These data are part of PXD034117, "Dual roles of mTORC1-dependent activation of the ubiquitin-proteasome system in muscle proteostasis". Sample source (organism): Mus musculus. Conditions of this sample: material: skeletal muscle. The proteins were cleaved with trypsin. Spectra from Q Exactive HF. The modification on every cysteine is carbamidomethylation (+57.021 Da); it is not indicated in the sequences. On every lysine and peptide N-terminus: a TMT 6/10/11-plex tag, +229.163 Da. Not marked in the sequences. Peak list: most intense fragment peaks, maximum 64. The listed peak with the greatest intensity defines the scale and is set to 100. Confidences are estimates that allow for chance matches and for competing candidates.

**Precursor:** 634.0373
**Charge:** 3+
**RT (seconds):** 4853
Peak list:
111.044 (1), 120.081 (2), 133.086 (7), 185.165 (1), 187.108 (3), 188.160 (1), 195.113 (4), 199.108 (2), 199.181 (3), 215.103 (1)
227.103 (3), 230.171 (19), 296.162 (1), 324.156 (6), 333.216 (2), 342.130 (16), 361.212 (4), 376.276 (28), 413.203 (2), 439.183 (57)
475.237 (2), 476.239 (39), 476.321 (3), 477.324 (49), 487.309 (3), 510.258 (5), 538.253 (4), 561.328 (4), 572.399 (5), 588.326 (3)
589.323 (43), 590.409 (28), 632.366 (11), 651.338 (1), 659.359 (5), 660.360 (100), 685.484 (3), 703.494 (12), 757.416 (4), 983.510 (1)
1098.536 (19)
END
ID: MDLAPPEDVLLTK
Match probability: 0.99
Other candidates: none in contention
Mods: only the fixed ones; Molecular formula: C80[13C]8H148N16[15N]2O25S; Calculated mass: 1899.0793 Da; Mass error: +5.7 ppm; Bond coverage: 11 of 12; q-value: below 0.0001; From protein: Microtubule-associated protein 4 (Map4, P27546); Protein positions: 357-369; Order not fixed by the main ion series: P6-E7
Fragment assignments: {"b4": 660.36, "int(PPED)": 439.18, "y2": 477.32, "b3": 589.32, "b2": 476.24, "y3": 590.41, "y1": 376.28, "cleaved tag": 230.17, "b8": 1098.54, "int(PED)": 342.13, "y4": 703.49, "a4": 632.37, "int(PPE)": 324.16, "y3-H2O": 572.40, "b1": 361.21, "a3": 561.33, "int(PP)": 195.11, "int(PPEDV)": 538.25, "b5": 757.42, "int(PE)": 227.10, "int(DV-CO)": 187.11, "y4-H2O": 685.48, "int(PE-CO)": 199.11, "a1": 333.22, "int(DV)": 215.10, "b7": 983.51, "int(PPEDVL)": 651.34}